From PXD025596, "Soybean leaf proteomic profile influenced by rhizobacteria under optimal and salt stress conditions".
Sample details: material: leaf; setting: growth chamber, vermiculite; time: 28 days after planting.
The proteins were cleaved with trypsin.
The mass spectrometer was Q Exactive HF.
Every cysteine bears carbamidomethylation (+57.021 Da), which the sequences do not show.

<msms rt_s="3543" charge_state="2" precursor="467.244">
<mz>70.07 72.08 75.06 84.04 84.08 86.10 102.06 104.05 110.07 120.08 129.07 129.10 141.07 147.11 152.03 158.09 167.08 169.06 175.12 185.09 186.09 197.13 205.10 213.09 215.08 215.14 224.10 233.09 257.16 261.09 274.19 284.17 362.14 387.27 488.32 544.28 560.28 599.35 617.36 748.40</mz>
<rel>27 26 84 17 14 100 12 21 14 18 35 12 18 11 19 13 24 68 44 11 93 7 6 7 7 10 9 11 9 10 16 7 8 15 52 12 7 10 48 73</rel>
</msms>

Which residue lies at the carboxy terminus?
The residue is arginine (R).

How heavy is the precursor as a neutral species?
From (m/z − 1.00728) × 2 we get 932.473 Da.

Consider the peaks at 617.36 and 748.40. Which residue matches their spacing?
With a residue mass of 131.04, methionine (M) matches the gap of 131.04.

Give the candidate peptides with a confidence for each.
{"GQMETLVR": "99%"}

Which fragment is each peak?
y(1) at 175.12 | y(2) at 274.19 | y(3) at 387.27 | y(4) at 488.32 | y(5) at 617.36 | y(6) at 748.40 | b(2) at 186.09 | y(2)-NH3 at 257.16 | y(5)-H2O at 599.35 | b(2)-NH3 at 169.06 | a(2) at 158.09 | internal TL-H2O at 197.13 | internal TL at 215.14 | internal ME-CO at 233.09 | internal ME at 261.09 | internal MET at 362.14 | imm V at 72.08 | imm E-H2O at 84.04 | imm L/I at 86.10 | imm E at 102.06 | imm M at 104.05

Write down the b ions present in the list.
b2.

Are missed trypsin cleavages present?
No site was missed.

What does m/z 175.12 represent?
At m/z 175.12: y(1), corresponding to the last residue (R), charge 1+.